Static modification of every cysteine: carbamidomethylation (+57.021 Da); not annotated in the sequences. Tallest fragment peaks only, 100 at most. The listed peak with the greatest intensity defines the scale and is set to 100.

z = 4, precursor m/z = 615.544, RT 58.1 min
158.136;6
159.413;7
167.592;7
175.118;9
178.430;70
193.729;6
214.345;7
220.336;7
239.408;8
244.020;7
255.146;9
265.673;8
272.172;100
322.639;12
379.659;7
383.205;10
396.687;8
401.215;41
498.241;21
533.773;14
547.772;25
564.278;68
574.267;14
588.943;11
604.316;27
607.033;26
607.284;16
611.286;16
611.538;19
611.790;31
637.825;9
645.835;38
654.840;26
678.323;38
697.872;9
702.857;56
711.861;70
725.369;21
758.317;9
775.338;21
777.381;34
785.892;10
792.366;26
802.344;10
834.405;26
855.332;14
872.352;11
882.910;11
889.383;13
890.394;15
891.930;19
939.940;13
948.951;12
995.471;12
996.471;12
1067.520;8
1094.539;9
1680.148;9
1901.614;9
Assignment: DQT[Dehydrated]IRFDHVITNMNNNYEPR
Posterior probability: 0.30
Alternative assignments: D[Dehydrated]QTIRFDHVITNMNNNYEPR - 0.30; DQTIRFD[Dehydrated]HVITNMNNNYEPR - 0.30
Source protein: Complement C1q subcomponent subunit B (C1QB, P02746); Measured neutral mass: 2458.147 Da
What each peak is for the leading candidate:
m/z 272.17: y2
m/z 711.86: b12 2+
m/z 564.28: y4
m/z 702.86: b12-H2O 2+
m/z 401.22: y3
m/z 678.32: y5
m/z 645.84: b11-H2O 2+
m/z 777.38: b13 2+
m/z 611.79: parent-NH3 4+ M+2
m/z 604.32: b10 2+
m/z 654.84: b11 2+
m/z 834.41: b14 2+
m/z 792.37: y6
m/z 547.77: b9 2+
m/z 775.34: y6-NH3
m/z 725.37: b6-H2O
m/z 498.24: b8 2+
m/z 611.54: parent-NH3 4+ M+1
m/z 611.29: parent-NH3 4+
m/z 890.39: y7-NH3 M+1
m/z 889.38: y7-NH3
m/z 939.94: b16-NH3 2+
m/z 996.47: b8 M+1
m/z 995.47: b8
m/z 882.91: b15-NH3 2+
m/z 383.21: y3-H2O
m/z 255.15: y2-NH3
m/z 1094.54: b9
m/z 175.12: y1
m/z 396.69: y6 2+

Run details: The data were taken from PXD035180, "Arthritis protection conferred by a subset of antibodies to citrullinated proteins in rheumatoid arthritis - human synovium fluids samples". Taxonomy: Homo sapiens. The sample: material: synovial fluid, immunoprecipitated; clinical group: rheumatoid arthritis. The peptides result from digestion with trypsin. Which instrument and fragmentation? Orbitrap Fusion Lumos and HCD.